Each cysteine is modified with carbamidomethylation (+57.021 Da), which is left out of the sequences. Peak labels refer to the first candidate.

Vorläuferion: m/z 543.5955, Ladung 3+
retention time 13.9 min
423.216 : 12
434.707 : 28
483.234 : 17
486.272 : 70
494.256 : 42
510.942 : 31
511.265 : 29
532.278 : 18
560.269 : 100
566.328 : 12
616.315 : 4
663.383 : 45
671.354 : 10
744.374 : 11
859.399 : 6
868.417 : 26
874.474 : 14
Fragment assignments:
423.22 b3
434.71 b7++
483.23 b8++
486.27 y10-H3PO4++
510.94 precursor-H3PO4+++
560.27 b4
566.33 y6-H3PO4
663.38 y7-H3PO4
868.42 b7
874.47 y9-H3PO4
Best match: RHEHPPNPPVS[Phospho]PGK - 90%
Mods: phosphorylation on S11
Mass error: +1.6 ppm
Bond coverage: 4 of 13
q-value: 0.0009
From protein: Activating transcription factor 7-interacting protein 1 (ATF7IP, Q6VMQ6)
Residues the ladder does not order: R1-E3, P5-N7, P9-K14

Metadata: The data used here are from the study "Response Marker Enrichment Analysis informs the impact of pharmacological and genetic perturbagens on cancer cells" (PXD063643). The sample is from Homo sapiens. Experimental condition: strain: P31/FUJ; material: acute myeloid leukaemia cell line cells; health: acute myeloid leukaemia; treatment: cytarabine; dose: 2 µM; time: 2 h; extract: phosphopeptide enrichment (TiO2). The peptides come from proteins digested with trypsin. Tandem mass spectra were obtained on Q Exactive.